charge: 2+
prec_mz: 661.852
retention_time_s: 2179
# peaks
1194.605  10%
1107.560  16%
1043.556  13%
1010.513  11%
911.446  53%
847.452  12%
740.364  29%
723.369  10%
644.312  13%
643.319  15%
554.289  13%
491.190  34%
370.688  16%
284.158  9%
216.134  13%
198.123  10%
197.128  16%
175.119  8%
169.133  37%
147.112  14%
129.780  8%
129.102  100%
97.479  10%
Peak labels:
- 147.112: y1+
- 723.369: y6+
- 911.446: y8+
- 1010.513: y9+
- 1107.560: y10+
- 554.289: y10++
- 1194.605: y11+
- 216.134: b2+
- 129.102: y1-H2O+
- 847.452: y8-CH4SO+
- 198.123: b2-H2O+
- 284.158: SPV internal
Suggested sequence: KSPVSTSTM(ox)QIK
Match probability: 0.99
Theoretical neutral mass: 1321.6912 Da
Share of listed intensity explained: 58%
Taxon: Saccharomyces cerevisiae
Observed mass: 1321.689 Da
Residues the ladder does not order: S5-T6, S7-I11

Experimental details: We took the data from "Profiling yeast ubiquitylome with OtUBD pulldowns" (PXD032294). The material is from Saccharomyces cerevisiae. Sample details: material: whole cell lysate, affinity pulldown eluate; medium: YPD; time: mid-exponential phase. Digestion was done with trypsin. Acquisition instrument: Q Exactive.